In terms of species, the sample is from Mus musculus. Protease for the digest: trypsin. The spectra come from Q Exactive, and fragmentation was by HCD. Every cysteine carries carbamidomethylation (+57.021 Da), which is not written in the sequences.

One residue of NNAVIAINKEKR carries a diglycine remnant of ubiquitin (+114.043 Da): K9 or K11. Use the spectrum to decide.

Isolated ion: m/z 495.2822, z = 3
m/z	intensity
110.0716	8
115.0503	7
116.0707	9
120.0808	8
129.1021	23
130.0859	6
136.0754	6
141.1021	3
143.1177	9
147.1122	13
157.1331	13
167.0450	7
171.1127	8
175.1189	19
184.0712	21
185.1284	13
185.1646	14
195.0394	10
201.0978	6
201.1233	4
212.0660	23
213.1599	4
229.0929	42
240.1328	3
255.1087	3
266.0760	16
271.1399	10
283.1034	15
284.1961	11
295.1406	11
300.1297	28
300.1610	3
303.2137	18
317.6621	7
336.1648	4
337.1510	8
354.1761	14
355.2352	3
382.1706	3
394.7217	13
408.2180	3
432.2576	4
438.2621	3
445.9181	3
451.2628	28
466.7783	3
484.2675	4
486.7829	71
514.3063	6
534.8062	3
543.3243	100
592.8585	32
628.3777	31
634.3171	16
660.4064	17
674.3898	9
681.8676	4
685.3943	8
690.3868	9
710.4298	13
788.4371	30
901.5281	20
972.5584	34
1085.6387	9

Modification at K9 explains y(2) at 303.2137 and y(3) at 432.2576; modification at K11 does not. The residue carrying it is K9: NNAVIAINK[GG]EKR.

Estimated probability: 0.99
Identified fragments:
m/z 175.1189: y(1)
m/z 303.2137: y(2)
m/z 432.2576: y(3)
m/z 674.3898: y(4)
m/z 788.4371: y(5)
m/z 394.7217: y(5)^2
m/z 901.5281: y(6)
m/z 451.2628: y(6)^2
m/z 972.5584: y(7)
m/z 486.7829: y(7)^2
m/z 1085.6387: y(8)
m/z 543.3243: y(8)^2
m/z 592.8585: y(9)^2
m/z 628.3777: y(10)^2
m/z 685.3943: y(11)^2
m/z 229.0929: b(2)
m/z 300.1297: b(3)
m/z 534.8062: y(8)-NH3^2
m/z 212.0660: b(2)-NH3
m/z 283.1034: b(3)-NH3
m/z 382.1706: b(4)-NH3
m/z 201.0978: a(2)
m/z 143.1177: int. AV-CO
m/z 157.1331: int. IA-CO
m/z 171.1127: int. AV
m/z 185.1284: int. IA
m/z 185.1646: int. VI-CO
m/z 213.1599: int. VI
m/z 284.1961: int. AVI
m/z 355.2352: int. AVIA